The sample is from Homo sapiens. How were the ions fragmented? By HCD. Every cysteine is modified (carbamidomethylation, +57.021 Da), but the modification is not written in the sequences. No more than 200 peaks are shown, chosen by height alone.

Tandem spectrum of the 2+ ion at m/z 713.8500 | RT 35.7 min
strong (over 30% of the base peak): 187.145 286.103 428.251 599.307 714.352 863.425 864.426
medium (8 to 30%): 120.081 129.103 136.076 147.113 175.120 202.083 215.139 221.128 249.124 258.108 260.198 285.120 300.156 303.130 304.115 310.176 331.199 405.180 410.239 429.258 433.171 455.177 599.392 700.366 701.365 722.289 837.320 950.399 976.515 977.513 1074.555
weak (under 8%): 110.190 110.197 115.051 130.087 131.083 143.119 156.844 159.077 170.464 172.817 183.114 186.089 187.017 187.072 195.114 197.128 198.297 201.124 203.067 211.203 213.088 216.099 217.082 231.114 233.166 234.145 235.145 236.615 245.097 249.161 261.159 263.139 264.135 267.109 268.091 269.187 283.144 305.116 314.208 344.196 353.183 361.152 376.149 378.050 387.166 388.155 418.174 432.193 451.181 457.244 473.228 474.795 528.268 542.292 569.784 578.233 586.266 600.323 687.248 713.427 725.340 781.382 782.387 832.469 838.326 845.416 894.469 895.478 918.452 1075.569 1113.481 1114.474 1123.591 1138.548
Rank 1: SN[+0.9840]TFLYTGNPPSK
Reliability: 99%
PTMs: deamidation on N2 | Formula: C64H95N15O22 | Monoisotopic mass: 1425.6776 Da | Error: +5.5 ppm | Taxon: Homo sapiens
Fragment annotation:
ion	m/z
y1	147.113
y2	234.145
y3	331.199
y4	428.251
y5	542.292
y6	599.307
y6++	300.156
y7	700.366
y8	863.425
y9	976.515
y10	1123.591
b2	203.067
b3	304.115
b4	451.181
y1-H2O	129.103
y1-NH3	130.087
y4-H2O	410.239
y8-H2O	845.416
b3-H2O	286.103
b4-H2O	433.171
int TG-CO	131.083
int TG	159.077
int PP	195.114
int N[+0.9840]T	217.082
int TF-CO	221.128
int TF-H2O	231.114
int FL-CO	233.166
int TF	249.124
int FL	261.159
F immonium	120.081
Y immonium	136.076
b3 iso1	305.116
y4 iso1	429.258
y7 iso1	701.365
y8 iso1	864.426
y9 iso1	977.513